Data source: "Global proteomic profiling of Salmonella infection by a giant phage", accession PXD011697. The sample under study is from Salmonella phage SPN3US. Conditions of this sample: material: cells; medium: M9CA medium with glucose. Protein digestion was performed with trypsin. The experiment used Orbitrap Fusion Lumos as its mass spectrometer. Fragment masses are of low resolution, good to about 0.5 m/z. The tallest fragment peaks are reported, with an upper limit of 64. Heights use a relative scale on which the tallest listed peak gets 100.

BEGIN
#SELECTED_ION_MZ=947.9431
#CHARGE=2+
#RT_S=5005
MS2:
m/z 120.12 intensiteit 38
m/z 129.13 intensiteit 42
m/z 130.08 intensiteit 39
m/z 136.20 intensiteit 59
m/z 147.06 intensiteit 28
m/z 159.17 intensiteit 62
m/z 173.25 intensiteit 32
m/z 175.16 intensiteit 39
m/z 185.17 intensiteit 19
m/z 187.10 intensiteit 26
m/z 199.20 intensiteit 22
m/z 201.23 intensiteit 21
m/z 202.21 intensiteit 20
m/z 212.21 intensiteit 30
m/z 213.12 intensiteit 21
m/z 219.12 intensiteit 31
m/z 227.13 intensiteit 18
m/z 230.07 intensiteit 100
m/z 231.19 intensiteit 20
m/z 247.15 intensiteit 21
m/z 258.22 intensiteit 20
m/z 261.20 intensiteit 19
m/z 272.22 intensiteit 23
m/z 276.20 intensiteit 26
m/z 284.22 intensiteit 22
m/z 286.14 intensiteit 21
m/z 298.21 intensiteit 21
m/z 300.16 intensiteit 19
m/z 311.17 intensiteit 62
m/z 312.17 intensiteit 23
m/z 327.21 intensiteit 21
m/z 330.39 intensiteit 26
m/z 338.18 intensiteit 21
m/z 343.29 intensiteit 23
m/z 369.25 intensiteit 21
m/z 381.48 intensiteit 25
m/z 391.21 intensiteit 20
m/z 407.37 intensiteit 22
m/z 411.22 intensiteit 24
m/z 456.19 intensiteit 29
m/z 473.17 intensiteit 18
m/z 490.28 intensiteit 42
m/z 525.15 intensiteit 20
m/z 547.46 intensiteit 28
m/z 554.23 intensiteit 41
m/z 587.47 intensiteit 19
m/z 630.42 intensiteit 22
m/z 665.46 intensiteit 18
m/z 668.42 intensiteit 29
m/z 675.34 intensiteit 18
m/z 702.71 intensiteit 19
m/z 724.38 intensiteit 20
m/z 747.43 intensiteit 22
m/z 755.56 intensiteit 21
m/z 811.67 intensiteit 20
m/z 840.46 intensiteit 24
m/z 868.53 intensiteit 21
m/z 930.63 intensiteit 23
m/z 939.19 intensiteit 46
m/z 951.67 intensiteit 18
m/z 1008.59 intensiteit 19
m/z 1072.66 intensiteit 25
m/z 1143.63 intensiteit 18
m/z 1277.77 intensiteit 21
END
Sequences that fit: {"YM[Oxidation]AGDPTAGM[Oxidation]LSGGFLFK": 0.99}
Modified residues: oxidation on M2 and oxidation on M10 | Molecular formula: C85H127N19O26S2 | Monoisotopic mass: 1893.8641 Da | Error: +4.0 ppm | Bond coverage: 8 of 17 | Observed mass: 1893.872 Da | Order not fixed by the main ion series: Y1-M2, A3-T7, G9-M10, G13-F15, L16-F17
Ion assignments: 120.12 immonium F; 129.13 y1-H2O; 147.06 y1; 276.20 y2-H2O; 311.17 b2; 407.37 y3; 411.22 a4; 554.23 b5 or y4; 668.42 y6; 724.38 a7; 755.56 y7; 868.53 y8; 939.19 precursor-H2O++; 1072.66 y10; 1143.63 y11